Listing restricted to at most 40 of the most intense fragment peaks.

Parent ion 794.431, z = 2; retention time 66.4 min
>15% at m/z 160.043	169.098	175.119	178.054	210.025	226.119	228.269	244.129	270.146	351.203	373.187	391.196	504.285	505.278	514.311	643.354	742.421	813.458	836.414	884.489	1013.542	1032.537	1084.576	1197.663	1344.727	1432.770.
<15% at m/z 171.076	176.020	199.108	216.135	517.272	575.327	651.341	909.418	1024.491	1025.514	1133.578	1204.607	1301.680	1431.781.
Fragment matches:
* 175.119 = y1
* 514.311 = y4
* 643.354 = y5
* 742.421 = y6
* 813.458 = y7
* 884.489 = y8
* 1013.542 = y9
* 1084.576 = y10
* 1197.663 = y11
* 1344.727 = y12
* 244.129 = b2
* 391.196 = b3
* 504.285 = b4
* 575.327 = b5
* 226.119 = b2-H2O
* 373.187 = b3-H2O
* 216.135 = a2
Best candidate: [+57.0215]-VSFIAEAAVEPNKR - more likely than not
Observed mass: 1586.847 Da

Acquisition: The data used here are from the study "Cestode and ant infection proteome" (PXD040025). The biological material was derived from Temnothorax nylanderi. Digestion: trypsin. Data were collected with HCD fragmentation on Q Exactive HF.